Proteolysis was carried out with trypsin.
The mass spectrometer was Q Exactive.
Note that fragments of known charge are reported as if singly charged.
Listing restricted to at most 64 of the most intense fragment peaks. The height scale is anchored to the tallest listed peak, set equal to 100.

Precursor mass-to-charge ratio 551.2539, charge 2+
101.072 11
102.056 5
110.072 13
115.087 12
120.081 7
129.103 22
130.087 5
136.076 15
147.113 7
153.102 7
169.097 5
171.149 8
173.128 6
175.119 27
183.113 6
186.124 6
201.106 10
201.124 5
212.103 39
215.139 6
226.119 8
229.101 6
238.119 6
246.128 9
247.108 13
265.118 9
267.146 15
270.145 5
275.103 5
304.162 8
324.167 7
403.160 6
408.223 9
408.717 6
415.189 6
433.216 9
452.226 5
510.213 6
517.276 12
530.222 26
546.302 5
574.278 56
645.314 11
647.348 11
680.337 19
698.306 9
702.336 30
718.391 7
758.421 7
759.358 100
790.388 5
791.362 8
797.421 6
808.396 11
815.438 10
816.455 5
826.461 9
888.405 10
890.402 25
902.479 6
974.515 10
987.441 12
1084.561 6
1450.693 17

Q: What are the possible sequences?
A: GGPMGGAPMGGGR (confidence 90%)

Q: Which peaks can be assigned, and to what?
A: 175.119 is y1 +R, 574.278 is y6, 645.314 is y7 +A, 702.336 is y8 +G, 759.358 is y9 +G, 890.402 is y10 +M, 212.103 is b3 +GGP, 510.213 is b7-H2O, 226.119 is GAP internal

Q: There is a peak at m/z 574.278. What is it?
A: m/z 574.278 is assigned as y6, that is, the last 6 residues (PMGGGR), charge 1+.

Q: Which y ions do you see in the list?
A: y1, y6, y7, y8, y9 and y10.

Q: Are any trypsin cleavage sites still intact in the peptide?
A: No site was missed.

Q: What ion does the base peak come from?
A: m/z 759.358 represents y9, namely the last 9 residues (GGAPMGGGR), charge 1+.